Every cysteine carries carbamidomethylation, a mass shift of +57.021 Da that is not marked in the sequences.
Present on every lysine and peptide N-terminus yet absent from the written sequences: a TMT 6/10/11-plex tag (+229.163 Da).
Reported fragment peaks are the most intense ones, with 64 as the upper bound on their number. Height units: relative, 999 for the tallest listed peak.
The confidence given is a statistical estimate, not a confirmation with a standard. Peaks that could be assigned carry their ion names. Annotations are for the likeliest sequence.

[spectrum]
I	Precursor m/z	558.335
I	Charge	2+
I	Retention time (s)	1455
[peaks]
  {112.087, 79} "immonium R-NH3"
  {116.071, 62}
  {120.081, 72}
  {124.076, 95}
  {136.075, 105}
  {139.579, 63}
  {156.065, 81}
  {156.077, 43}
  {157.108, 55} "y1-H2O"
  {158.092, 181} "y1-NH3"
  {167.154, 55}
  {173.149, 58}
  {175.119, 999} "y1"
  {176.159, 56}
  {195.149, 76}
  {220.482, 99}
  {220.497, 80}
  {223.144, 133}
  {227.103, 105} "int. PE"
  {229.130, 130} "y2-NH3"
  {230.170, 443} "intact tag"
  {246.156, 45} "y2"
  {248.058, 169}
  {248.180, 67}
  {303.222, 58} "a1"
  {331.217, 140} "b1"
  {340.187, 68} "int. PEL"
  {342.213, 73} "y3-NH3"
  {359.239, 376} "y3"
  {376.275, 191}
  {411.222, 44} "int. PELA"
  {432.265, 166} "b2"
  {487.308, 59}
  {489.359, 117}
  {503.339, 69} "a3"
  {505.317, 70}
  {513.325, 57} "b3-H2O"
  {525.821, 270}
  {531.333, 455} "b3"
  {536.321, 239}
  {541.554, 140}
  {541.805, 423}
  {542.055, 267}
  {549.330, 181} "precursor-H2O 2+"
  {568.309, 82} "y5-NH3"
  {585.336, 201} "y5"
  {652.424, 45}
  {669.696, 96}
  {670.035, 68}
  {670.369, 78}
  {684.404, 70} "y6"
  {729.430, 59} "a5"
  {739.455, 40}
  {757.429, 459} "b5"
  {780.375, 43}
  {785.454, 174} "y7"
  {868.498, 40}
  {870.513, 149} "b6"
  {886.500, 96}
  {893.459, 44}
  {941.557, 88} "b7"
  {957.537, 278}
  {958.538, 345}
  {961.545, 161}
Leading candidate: TTVPELAR, secure
Molecular formula: C46[13C]4H87N12[15N]O15 | Theoretical neutral mass: 1114.6549 Da | Matched intensity: 53% | Bonds covered: 6 of 7 | Precursor neutral mass: 1114.655 Da

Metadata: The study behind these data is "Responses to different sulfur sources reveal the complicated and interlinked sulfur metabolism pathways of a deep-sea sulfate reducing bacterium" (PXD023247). The sample originates from Oceanidesulfovibrio marinus. Recorded for this sample: run type: fraction series; strain: CS1; material: cells. The enzyme used for digestion was trypsin. Instrument and fragmentation method: Q Exactive Plus, HCD.